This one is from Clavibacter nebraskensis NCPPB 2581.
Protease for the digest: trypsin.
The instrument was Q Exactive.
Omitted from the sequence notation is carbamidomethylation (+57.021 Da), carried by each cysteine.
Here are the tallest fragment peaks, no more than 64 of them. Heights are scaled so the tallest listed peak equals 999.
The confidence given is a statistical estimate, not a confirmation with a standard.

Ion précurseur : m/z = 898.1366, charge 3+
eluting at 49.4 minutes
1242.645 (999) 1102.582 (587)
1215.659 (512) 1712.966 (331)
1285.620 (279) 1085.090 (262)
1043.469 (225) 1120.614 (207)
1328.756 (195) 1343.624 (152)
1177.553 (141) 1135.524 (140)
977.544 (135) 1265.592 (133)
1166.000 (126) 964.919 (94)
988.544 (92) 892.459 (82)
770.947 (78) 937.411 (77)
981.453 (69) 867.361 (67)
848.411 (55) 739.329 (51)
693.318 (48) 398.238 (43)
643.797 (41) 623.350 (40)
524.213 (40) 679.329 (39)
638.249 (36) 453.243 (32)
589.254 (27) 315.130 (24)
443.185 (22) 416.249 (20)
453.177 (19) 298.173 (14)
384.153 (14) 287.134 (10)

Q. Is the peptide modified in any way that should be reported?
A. No, none.

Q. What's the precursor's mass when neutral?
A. 2691.388 Da. Working: subtract the proton mass 1.00728 from the m/z, then multiply by 3.

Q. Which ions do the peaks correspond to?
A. {"y9": 988.544, "y10": 1102.582, "y11": 1215.659, "y12": 1328.756, "y14^2+": 770.947, "y16": 1712.966, "y19^2+": 977.544, "y21^2+": 1085.090, "y22^2+": 1120.614, "y24^2+": 1242.645, "b4": 453.177, "b5": 524.213, "b6": 638.249, "b9": 867.361, "b13": 1265.592, "precursor-17^3+": 892.459, "internal-ANT": 287.134, "internal-PLS": 298.173, "internal-EAN": 315.130}

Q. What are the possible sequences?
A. AHDEANTAGIGDLVLINETRPLSASK (prob. 99%)

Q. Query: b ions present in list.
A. b4, b5, b6, b9 and b13.

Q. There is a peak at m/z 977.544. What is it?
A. It is y19^2+ at m/z 977.544: the last 19 residues (AGIGDLVLINETRPLSASK), charge 2+.